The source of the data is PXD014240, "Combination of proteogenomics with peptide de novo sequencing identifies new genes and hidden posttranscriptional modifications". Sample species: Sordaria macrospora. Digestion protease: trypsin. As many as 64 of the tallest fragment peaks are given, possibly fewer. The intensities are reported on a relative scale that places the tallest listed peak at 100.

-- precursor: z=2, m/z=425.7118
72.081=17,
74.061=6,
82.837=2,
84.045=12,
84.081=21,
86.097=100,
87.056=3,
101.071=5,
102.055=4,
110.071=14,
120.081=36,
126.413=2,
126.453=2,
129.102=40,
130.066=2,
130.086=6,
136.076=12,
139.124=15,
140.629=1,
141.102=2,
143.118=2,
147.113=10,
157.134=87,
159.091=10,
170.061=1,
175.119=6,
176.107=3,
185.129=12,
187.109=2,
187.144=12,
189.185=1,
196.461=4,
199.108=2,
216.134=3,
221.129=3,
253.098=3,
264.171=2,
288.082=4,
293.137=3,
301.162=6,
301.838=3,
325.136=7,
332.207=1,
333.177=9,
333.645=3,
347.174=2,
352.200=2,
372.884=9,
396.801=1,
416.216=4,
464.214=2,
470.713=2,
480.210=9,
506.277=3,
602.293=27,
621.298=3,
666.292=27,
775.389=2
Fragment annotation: 147.113 (y1 +K), 333.177 (y3 +GE), 480.210 (y4 +M[+15.9949]), 666.292 (y5 +W), 333.645 (y5++), 185.129 (b2 +AI), 129.102 (y1-H2O), 130.086 (y1-NH3), 416.216 (y4-CH4SO), 602.293 (y5-CH4SO), 325.136 (y5-NH3++), 157.134 (a2), 84.045 (imm E-H2O), 84.081 (imm K-NH3), 86.097 (imm L/I), 102.055 (imm E), 159.091 (imm W)
Likeliest peptide: AIWM[+15.9949]GEK [highly likely]
Calculated monoisotopic mass: 849.4055 Da
Matched intensity: 65%
Cleavages seen: 4 of 6
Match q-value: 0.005
Taxon: Sordaria macrospora